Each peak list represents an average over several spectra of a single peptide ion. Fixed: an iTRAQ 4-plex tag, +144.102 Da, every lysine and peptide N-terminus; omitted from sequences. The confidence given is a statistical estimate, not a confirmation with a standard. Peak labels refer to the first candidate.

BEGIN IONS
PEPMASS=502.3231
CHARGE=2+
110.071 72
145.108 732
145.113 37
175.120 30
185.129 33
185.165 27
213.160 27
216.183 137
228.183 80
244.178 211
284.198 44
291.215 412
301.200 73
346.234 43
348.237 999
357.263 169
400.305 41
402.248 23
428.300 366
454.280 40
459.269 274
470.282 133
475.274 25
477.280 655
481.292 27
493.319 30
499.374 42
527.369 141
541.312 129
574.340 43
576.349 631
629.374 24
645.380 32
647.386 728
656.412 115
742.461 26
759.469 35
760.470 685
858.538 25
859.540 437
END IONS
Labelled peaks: [(291.215, "y1"), (348.237, "y2"), (477.280, "y3"), (576.349, "y4"), (647.386, "y5"), (760.470, "y6"), (244.178, "b1"), (357.263, "b2"), (428.300, "b3"), (527.369, "b4"), (656.412, "b5"), (459.269, "y3-H2O"), (629.374, "y5-H2O"), (742.461, "y6-H2O"), (216.183, "a1"), (400.305, "a3"), (499.374, "a4"), (493.319, "p-H2O++"), (185.129, "LA internal"), (284.198, "LAV internal"), (145.108, "cleaved tag")]
Peptide: VLAVEGK
Confidence: almost certain, 99%
Close rivals: none
Calculated mass: 1002.6317 Da; Order taken from the database: none

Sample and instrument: The sample was prepared from Plasmodium falciparum. Note that fragmentation was by HCD.